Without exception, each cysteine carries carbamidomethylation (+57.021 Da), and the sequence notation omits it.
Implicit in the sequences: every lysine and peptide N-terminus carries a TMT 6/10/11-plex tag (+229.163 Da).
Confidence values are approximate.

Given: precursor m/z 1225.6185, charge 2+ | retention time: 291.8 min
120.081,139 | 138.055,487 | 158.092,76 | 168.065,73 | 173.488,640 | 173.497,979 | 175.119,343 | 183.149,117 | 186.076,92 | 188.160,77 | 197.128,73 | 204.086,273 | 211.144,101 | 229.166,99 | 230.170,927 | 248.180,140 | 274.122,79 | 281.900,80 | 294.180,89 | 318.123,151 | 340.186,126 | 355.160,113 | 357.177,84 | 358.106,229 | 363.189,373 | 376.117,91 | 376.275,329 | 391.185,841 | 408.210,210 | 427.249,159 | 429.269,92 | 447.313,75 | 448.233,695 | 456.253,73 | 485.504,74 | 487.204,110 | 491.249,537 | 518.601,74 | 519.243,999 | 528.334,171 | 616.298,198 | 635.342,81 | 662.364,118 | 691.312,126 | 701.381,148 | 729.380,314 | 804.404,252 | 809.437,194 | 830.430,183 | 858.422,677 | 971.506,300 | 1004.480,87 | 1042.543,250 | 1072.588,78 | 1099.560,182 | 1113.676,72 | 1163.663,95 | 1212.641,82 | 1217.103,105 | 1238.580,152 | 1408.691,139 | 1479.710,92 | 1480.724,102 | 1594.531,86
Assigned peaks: y(1) +R at 175.12 | y(3) +LC at 448.23 | y(5) +QD at 691.31 | y(6) +L at 804.40 | y(8) +AE at 1004.48 | y(10) +SF at 1238.58 | y(12) +GL at 1408.69 | y(13) +A at 1479.71 | b(2) +CQ(+0.98) at 519.24 | b(3) +P at 616.30 | b(4) +L at 729.38 | b(5) +E at 858.42 | b(6) +L at 971.51 | b(7) +A at 1042.54 | b(8) +G at 1099.56 | b(9) +L at 1212.64 | y(1)-NH3 at 158.09 | y(2)-NH3 at 318.12 | a(2) at 491.25 | a(4) at 701.38 | a(5) at 830.43 | precursor-NH3 2+ at 1217.10 | internal PL-CO at 183.15 | internal PL at 211.14 | internal LC at 274.12 | internal Q(+0.98)PL at 340.19 | internal LQD at 357.18 | immonium F at 120.08 | tag ion at 230.17 | y(13) isotope at 1480.72
ID: CQ(+0.98)PLELAGLSFAELQDLCR, probability 0.99
Modified residues: deamidation on Q2 | Chemical formula: C103[13C]4H173N26[15N]O34S2 | Monoisotopic mass: 2449.2184 Da | Mass error: +1.6 ppm | Explained intensity: 53% | Bond coverage: 13 of 18 | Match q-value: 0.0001 | Measured neutral mass: 2449.222 Da

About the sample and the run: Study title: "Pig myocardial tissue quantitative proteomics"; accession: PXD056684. Taxonomy: Sus scrofa domesticus. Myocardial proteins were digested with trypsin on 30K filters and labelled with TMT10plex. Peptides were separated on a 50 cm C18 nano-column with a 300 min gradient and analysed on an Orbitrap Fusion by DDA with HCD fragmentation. Sample conditions: strain: Large White; material: myocardial tissue. Digestion protease: trypsin. These are HCD spectra acquired on Orbitrap Fusion.